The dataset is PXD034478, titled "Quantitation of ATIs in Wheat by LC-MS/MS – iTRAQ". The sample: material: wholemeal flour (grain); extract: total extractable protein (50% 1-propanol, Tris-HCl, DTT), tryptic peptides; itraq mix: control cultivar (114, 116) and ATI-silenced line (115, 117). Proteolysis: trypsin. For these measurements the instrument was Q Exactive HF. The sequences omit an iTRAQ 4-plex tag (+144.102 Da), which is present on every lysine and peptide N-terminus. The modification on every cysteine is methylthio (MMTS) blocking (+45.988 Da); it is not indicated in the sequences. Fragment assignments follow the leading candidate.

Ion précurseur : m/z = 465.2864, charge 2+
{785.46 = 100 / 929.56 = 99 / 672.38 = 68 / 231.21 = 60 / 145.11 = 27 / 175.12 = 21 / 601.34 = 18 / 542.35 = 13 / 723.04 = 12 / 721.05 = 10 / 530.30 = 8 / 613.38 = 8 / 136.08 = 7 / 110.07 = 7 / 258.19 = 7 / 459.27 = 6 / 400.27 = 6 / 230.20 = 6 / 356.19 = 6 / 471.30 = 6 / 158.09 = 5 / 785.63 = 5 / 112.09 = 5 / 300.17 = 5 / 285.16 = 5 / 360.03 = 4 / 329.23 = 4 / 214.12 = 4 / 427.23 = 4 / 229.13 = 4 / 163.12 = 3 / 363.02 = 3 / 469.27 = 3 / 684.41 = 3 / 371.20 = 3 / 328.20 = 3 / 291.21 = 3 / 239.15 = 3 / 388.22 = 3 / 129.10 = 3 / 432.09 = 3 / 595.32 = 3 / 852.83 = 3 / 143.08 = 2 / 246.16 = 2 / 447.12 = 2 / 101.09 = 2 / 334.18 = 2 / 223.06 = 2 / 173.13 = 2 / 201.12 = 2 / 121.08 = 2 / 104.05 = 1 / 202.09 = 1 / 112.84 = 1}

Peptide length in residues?
Peptide length = 9 residues.

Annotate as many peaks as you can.
immonium R-17 at 112.09, cleaved tag at 145.11, y1-17 at 158.09, y1 at 175.12, AAA internal at 214.12, y2-17 at 229.13, a1 at 230.20, y2 at 246.16, b1 at 258.19, AAAA internal at 285.16, y3-17 at 300.17, b2 at 329.23, y4-17 at 371.20, y4 at 388.22, b3 at 400.27, y5 at 459.27, b4 at 471.30, y6 at 530.30, b5 at 542.35, y7 at 601.34, b6 at 613.38, y8 at 672.38, b7 at 684.41, precursor at 929.56

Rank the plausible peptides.
LAAAAAAAR - very strong

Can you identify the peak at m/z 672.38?
What appears at m/z 672.38 is y8, namely the last 8 residues (AAAAAAAR), charge 1+.

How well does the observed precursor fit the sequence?
The mass error is +0.7 ppm, as the calculated m/z is 465.2861.